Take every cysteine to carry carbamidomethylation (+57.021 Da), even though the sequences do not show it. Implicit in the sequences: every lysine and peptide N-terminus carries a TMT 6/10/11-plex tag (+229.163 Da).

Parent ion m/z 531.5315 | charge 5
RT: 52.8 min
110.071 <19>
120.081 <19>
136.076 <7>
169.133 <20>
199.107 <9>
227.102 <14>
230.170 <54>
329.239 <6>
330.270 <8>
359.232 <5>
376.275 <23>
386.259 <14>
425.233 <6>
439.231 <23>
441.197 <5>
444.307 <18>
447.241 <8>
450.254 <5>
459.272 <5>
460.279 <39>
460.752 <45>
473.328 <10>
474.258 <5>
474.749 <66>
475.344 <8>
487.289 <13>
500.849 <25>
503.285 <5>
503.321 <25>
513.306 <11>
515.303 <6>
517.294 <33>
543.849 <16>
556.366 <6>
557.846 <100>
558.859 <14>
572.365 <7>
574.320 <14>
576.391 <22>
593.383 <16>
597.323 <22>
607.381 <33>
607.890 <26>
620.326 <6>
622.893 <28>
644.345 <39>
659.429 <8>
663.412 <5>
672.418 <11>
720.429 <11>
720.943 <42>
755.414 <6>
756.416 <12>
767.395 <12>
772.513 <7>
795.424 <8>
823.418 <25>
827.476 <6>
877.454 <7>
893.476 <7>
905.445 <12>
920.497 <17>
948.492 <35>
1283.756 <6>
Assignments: 557.846 (b(6)++), 230.170 (intact tag), 720.943 (y(9)++), 644.345 (b(4)), 607.381 (b(7)++), 500.849 (y(5)++), 376.275 (y(1)), 444.307 (y(4)++), 720.429 (b(9)++), 672.418 (y(8)++), 473.328 (y(2)), 827.476 (b(11)++), 329.239 (b(1)), 515.303 (b(3)), 441.197 (int(PEVD)), 663.412 (y(8)-H2O++)
Proposed sequence: VEGEIKVPEVDIKGPK
Est. probability: 0.98
Lower-ranked matches: none
PTMs: only the fixed ones
Elemental formula: C110[13C]16H213N23[15N]4O33
Calculated mass: 2652.6237 Da
Error: -1.0 ppm
Cleavages seen: 11 of 15
Taxon: Mus musculus
Observed mass: 2652.621 Da
Order not fixed by the main ion series: E2-G3, I5-K6, V10-D11, K13-G14

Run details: Species of origin: Mus musculus. Sample details: strain: C57BL/6N; sex: male and female mixed in TMT set. Digestion enzyme: trypsin. The mass spectrometer used was Orbitrap Exploris 240, with HCD as the fragmentation method.